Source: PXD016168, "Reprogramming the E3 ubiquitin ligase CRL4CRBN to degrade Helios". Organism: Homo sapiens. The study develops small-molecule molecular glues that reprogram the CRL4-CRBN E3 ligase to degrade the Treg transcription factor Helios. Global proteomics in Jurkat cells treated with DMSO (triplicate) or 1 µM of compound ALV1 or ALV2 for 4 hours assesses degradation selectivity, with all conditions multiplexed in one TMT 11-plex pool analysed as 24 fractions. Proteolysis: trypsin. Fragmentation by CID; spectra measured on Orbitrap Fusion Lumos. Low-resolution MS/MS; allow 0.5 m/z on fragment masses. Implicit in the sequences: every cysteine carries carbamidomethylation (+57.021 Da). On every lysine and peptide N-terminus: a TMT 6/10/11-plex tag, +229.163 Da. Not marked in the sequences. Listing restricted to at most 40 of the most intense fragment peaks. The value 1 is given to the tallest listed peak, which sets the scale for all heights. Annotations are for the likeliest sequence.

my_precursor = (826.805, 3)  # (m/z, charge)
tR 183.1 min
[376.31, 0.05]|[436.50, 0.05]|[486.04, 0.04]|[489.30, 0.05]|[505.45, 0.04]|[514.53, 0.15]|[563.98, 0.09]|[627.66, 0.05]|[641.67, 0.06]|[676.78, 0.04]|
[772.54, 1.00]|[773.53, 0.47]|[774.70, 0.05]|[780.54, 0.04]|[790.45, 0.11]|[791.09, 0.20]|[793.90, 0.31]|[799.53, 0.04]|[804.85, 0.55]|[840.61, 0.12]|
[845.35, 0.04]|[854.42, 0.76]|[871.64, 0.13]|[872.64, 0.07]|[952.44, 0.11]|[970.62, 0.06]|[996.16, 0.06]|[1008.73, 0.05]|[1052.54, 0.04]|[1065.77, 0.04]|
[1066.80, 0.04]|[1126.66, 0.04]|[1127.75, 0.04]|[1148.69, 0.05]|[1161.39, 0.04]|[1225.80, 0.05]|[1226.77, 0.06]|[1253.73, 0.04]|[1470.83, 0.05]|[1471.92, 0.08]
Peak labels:
y1 +K	376.31
y2 +E	505.45
y6	871.64
y7 +H	1008.73
y8 +G	1065.77
y10 +GM	1253.73
y10(2+)	627.66
b2 +CV	489.30
b7	970.62
b8(2+) +G	514.53
b9 +V	1126.66
b10 +V	1225.80
b13 +GMG	1470.83
b9(2+) or y15-H2O(3+)	563.98
y5 or b5	772.54
y14(2+) or b14(2+)	804.85
y15(2+) or b15(2+)	854.42
y6 13C	872.64
Interpretation: CVPSVVVGVVGMGHVPGIEK
Match confidence: almost certain
Competing matches: none
Mods: only the fixed ones | Molecular formula: C105[13C]8H190N26[15N]2O29S2 | Intensity explained: 61% | Cleavages seen: 10 of 19 | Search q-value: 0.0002 | Protein match: TraB domain-containing protein (TRABD, Q9H4I3) | Location: 287-306 | Measured neutral mass: 2477.393 Da | Order not fixed by the main ion series: C1-V2, P3-V7, G11-M12, V15-I18